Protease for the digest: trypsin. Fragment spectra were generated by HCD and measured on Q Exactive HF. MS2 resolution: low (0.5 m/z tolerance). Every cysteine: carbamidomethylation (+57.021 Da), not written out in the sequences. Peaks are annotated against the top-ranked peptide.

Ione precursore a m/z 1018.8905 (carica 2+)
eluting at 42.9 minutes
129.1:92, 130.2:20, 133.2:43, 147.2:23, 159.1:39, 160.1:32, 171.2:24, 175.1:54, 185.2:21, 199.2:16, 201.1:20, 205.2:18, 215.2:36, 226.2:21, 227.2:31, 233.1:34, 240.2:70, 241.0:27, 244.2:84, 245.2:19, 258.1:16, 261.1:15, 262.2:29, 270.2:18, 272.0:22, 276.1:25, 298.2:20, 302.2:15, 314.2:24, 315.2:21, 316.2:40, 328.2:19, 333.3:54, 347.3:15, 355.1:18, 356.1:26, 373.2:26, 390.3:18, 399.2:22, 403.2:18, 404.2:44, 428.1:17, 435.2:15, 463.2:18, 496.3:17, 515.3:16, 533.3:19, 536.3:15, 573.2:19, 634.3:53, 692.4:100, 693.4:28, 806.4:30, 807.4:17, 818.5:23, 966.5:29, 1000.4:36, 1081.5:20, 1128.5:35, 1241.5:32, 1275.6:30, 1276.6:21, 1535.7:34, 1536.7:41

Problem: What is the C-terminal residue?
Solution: K, lysine.

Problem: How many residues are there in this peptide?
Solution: 19 amino acid residues.

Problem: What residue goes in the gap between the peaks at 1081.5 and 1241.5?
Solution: The gap amounts to 160.0; the matching residue is cysteine (C) with carbamidomethylation at residue mass 160.0.

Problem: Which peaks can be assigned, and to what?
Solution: 129.1 -> y1-H2O+, 147.2 -> y1+, 159.1 -> imm W, 205.2 -> a2+, 215.2 -> b2-H2O+, 233.1 -> b2+, 316.2 -> b3-H2O+ or y2-NH3+, 333.3 -> y2+, 403.2 -> b4-H2O+, 404.2 -> y3+, 515.3 -> y4-H2O+, 533.3 -> y4+, 634.3 -> y5+, 806.4 -> y7+, 807.4 -> y7+ isotope, 966.5 -> y8+, 1081.5 -> y9+, 1241.5 -> y10+

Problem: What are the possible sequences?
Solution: MTTSGGGGFCDCGDTEAWK
Confidence: high, 99%
Also possible: -

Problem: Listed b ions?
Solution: b2.

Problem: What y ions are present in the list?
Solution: y1, y2, y3, y4, y5, y7, y8, y9 and y10.

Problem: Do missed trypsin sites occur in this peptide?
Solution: There are none.